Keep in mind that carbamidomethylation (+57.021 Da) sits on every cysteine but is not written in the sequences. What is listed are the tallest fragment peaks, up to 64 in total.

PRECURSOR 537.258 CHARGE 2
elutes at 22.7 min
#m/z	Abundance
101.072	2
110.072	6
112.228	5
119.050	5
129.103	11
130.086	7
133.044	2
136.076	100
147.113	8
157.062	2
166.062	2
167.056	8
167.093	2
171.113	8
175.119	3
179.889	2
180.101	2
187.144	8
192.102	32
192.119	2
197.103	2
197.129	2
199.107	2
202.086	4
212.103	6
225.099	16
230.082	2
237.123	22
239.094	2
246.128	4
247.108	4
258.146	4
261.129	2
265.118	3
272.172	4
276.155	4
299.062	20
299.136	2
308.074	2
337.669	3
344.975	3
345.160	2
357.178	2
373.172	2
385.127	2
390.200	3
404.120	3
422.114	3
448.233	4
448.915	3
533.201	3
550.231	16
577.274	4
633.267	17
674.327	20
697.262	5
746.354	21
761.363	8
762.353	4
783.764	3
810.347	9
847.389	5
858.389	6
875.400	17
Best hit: TPNSPECIR
How sure: 99%
Cleavages seen: 6 of 8 | Order taken from the database: T1-P2, C7-I8
Ions assigned:
175.119	y1
448.233	y3
577.274	y4
674.327	y5
337.669	y5++
761.363	y6
875.400	y7
199.107	b2
171.113	a2
133.044	Imm-C(cam)
Likely co-fragmented peptide: YTLM[Oxidation]CNEK/2 at m/z 537.73, with y1 147.113, b2 265.118, y2 276.155, y3 390.200, y4 550.231, y5 697.262, y6 810.347

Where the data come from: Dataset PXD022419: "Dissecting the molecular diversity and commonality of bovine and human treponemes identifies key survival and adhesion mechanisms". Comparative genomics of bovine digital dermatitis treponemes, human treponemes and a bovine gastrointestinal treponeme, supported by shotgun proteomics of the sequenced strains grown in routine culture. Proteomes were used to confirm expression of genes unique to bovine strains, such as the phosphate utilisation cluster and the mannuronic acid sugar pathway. Conditions of this sample: organism: Treponema pedis; material: cell pellet. The peptides come from proteins digested with trypsin. Acquisition instrument: Q Exactive.